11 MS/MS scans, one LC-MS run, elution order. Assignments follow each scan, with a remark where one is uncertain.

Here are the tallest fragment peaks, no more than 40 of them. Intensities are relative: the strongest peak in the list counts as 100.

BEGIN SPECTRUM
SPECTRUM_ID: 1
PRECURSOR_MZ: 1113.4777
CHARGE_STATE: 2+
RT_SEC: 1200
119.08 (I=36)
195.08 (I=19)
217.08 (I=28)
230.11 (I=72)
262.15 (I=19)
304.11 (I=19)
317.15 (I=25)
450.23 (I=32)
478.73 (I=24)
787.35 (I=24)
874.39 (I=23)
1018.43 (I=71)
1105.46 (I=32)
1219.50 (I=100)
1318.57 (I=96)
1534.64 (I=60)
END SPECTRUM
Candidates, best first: no confident match
Observed mass: 2224.941 Da

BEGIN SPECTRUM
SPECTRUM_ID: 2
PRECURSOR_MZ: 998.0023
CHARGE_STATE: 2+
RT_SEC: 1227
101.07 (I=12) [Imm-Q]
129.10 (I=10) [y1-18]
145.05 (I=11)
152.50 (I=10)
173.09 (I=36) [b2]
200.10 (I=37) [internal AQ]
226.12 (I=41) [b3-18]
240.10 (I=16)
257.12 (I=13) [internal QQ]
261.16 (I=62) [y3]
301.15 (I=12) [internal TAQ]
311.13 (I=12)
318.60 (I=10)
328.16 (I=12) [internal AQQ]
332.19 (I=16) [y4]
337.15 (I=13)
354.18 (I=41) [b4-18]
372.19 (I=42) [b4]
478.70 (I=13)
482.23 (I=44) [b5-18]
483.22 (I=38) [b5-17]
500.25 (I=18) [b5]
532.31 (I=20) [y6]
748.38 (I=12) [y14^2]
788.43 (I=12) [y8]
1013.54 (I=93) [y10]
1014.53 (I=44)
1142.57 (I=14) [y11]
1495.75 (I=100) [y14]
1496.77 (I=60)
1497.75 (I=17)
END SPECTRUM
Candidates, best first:
#1 ATAQQPQQEPQQQSLAGGK (confident, 99%)
Calculated mass: 1993.9817 Da
Error: +4.2 ppm
Matched intensity: 77%
Cleavages seen: 9 of 18
From protein: Autophagy-related protein 9 (Atg9, A0A0B4KF86)
Observed mass: 1993.990 Da
Order not fixed by the main ion series: A1-T2, A3-Q4, P6-Q8, P10-Q11, S14-L15, G17-K19

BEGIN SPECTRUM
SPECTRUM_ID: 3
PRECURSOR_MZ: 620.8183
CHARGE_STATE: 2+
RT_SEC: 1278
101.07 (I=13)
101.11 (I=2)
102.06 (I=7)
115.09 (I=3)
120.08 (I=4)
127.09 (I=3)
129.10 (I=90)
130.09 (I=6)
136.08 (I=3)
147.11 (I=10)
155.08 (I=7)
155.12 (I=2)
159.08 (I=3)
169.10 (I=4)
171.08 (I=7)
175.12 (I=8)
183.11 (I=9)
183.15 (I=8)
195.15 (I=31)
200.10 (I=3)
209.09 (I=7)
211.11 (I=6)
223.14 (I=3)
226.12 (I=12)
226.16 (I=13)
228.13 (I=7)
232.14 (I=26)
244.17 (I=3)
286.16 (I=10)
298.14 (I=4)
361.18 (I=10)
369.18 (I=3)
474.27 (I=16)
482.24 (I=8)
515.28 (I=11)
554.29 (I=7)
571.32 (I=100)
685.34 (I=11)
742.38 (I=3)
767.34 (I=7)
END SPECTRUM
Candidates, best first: no peptide assigned
Observed mass: 1239.622 Da

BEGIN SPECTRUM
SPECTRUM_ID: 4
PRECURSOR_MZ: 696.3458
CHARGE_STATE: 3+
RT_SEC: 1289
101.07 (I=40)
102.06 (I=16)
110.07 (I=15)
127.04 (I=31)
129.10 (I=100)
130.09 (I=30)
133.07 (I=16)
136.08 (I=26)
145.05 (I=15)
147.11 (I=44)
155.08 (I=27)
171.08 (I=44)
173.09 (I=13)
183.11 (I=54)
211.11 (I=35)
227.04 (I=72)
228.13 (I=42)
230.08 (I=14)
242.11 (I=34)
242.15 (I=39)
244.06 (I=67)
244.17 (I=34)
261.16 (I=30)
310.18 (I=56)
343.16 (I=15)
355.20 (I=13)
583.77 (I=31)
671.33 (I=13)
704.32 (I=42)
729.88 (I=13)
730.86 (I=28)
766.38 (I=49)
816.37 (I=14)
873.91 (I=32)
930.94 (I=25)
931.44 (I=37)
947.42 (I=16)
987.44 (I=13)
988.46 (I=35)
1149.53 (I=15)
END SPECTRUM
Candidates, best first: no peptide assigned
Observed mass: 2086.016 Da

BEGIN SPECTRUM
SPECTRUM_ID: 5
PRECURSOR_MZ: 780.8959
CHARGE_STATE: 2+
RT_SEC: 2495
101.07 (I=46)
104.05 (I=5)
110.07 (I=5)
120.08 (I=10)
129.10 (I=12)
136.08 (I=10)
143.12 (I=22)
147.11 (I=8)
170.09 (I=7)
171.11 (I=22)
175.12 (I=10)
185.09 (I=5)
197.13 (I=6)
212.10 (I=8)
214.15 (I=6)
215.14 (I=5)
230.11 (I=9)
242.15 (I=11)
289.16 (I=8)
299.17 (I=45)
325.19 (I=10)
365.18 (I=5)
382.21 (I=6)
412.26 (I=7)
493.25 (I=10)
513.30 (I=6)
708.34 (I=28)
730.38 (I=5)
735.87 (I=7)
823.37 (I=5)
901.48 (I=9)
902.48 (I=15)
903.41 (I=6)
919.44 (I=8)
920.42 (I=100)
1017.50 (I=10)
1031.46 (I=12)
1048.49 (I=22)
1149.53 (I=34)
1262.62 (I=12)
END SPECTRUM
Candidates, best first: none found
Observed mass: 1559.777 Da

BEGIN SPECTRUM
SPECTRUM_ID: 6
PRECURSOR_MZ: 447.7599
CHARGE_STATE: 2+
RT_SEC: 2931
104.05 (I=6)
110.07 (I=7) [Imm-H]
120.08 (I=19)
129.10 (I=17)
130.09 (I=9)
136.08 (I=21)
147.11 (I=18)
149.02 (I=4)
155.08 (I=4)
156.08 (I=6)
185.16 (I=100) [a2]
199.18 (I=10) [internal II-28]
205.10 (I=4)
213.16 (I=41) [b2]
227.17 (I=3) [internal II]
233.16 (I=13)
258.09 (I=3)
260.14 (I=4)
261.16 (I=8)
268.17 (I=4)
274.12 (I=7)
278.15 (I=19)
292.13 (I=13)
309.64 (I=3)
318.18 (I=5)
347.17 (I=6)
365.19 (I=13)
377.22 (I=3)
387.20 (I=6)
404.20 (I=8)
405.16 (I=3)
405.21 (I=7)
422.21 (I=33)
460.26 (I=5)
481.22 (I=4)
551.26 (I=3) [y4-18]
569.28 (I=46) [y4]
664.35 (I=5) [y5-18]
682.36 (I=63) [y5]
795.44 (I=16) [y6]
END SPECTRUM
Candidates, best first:
#1 VIIEQHR (doubtful, 30%)
#2 VLYERSK (doubtful, 20%)
More than one sequence is compatible with the scan.
Observed mass: 893.505 Da

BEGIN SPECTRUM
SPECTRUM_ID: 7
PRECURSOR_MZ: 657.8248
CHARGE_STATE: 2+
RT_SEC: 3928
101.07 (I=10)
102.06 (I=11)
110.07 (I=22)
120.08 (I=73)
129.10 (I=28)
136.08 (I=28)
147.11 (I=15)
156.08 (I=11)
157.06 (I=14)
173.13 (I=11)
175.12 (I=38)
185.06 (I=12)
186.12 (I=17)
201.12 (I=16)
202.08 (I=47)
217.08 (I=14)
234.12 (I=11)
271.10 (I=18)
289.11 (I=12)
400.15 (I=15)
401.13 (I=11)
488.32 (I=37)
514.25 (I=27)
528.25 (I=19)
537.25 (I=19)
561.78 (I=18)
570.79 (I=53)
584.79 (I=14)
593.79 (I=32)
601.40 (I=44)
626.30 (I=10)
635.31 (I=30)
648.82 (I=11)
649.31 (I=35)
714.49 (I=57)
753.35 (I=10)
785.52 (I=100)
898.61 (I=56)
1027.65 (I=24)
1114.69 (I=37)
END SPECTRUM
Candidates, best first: unknown
Observed mass: 1313.635 Da

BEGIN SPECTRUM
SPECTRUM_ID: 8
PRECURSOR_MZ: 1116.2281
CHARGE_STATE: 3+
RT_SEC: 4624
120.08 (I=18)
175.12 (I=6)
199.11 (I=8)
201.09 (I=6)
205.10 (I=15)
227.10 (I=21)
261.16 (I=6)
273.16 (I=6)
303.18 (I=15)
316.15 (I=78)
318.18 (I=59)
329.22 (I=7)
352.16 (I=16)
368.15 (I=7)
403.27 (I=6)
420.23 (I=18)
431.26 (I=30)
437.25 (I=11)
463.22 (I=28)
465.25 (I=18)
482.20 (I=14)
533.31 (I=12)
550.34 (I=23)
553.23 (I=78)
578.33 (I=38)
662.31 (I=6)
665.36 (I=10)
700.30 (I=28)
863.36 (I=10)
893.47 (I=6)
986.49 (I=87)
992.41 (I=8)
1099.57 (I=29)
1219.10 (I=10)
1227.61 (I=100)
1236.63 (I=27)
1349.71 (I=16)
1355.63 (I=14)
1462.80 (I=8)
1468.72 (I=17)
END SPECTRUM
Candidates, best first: none found
Observed mass: 3345.662 Da

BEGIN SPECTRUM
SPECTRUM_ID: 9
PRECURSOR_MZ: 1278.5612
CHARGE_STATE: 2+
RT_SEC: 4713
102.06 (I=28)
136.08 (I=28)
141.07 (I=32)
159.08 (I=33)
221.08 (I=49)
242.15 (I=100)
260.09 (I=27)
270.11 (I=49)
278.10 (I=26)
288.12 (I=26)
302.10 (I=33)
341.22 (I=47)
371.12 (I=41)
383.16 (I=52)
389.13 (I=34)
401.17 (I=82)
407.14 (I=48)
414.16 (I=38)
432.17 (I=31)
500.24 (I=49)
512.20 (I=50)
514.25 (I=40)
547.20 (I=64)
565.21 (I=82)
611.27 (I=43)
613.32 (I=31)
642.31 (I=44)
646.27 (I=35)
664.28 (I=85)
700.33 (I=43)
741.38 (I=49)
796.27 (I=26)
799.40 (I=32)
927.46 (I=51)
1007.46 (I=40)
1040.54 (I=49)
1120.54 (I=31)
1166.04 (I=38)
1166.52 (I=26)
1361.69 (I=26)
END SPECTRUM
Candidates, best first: unidentified
Observed mass: 2555.108 Da

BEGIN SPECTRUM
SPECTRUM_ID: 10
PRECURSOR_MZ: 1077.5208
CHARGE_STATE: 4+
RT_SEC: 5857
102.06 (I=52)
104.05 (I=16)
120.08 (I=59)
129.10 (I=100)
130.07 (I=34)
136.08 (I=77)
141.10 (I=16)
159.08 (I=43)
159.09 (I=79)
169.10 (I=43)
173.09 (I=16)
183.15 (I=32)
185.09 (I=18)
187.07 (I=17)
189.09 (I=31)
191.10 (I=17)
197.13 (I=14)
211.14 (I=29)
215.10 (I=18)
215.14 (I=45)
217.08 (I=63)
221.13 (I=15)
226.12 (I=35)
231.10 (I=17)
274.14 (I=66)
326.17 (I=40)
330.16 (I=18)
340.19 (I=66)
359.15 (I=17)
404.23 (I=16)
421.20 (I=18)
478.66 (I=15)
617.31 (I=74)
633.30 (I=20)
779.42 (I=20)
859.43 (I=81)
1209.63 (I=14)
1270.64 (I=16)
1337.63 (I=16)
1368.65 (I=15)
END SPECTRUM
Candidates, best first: no reliable match
Observed mass: 4306.054 Da

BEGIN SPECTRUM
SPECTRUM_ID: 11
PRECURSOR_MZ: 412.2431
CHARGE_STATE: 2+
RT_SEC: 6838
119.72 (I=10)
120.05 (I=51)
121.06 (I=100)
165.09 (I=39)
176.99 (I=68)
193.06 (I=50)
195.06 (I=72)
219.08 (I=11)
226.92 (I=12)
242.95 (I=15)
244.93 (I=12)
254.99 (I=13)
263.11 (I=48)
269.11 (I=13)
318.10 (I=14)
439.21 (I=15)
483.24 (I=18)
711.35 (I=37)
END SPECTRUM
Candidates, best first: not identified
Observed mass: 822.472 Da

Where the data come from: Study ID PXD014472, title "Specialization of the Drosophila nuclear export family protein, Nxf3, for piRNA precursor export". Taxonomy: Drosophila melanogaster. The study asks how piRNA precursors from dual-strand clusters in Drosophila ovaries are exported from the nucleus, and identifies Bootlegger and Nxf3 as required factors. Nxf3 was immunoprecipitated from wild-type ovaries and its co-purifying proteins were identified by mass spectrometry. Sample details: strain: w1118; material: ovary; genotype: wild type (control); time: 3-5 days old; treatment: Nxf3 immunoprecipitation; extract: anti-Nxf3 immunoprecipitate, on-bead trypsin digest. Peptides were produced with trypsin as the protease. MS2 spectra: HCD, acquired on Q Exactive HF.